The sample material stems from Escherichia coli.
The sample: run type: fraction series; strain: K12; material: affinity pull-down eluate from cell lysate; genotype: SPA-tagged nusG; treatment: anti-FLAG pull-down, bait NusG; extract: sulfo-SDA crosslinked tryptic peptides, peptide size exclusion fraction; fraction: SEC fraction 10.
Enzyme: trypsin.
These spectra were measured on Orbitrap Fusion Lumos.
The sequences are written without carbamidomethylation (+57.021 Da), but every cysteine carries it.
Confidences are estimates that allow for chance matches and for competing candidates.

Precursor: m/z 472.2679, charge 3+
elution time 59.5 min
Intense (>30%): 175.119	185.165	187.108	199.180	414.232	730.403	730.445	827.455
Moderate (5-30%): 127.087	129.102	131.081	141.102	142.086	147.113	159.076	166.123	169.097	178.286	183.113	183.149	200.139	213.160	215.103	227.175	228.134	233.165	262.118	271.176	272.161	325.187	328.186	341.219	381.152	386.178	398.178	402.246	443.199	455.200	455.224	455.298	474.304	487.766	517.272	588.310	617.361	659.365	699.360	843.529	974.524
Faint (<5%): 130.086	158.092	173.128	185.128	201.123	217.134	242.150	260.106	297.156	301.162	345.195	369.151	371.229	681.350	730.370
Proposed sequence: DVILFPAMRPQK (prob. 99%)
Modified residues: none
Formula: C65H107N17O16S
Calculated mass: 1413.7802 Da
Explained intensity: 41%
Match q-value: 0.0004
Protein match: Lysine--tRNA ligase, heat inducible (lysU, P0A8N6)
Position in protein: 494-505
Protein's organism: Escherichia coli
Precursor neutral mass: 1413.782 Da
Marked peaks:
- 129.102: y1-18
- 130.086: y1-17
- 147.113: y1
- 187.108: a2
- 215.103: b2
- 328.186: b3
- 414.232: y7^2
- 487.766: y8^2
- 659.365: y5
- 681.350: internal PAMRPQ
- 730.403: y6
- 827.455: y7
- 974.524: y8